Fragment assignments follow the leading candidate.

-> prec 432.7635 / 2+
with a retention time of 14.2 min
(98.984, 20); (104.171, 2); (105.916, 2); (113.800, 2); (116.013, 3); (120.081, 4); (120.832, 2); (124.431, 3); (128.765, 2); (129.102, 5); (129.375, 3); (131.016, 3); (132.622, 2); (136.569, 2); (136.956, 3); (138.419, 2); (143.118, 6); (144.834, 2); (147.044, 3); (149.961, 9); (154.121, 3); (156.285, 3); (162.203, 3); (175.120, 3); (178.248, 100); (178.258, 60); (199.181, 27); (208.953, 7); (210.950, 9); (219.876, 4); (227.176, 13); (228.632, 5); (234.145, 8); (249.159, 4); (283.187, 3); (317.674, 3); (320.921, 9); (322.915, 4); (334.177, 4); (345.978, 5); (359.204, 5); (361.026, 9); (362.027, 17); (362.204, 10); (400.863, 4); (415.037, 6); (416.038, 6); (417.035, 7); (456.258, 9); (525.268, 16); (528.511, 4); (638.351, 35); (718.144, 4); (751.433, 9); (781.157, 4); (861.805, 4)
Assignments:
- 525.268: y5
- 638.351: y6
- 751.433: y7
- 227.176: b2
- 129.102: y1-H2O
- 199.181: a2
Suggested sequence: LLLSYGAK 35%; else LLLYSQK 20%; else other 45%
The fragments do not clearly separate these candidates.

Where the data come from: Sampled organism(s): Homo sapiens. Conditions of this sample: material: blood plasma IgG; clinical group: healthy control. The protein sample was treated with trypsin for digestion. Which instrument and fragmentation? Orbitrap Fusion Lumos and HCD.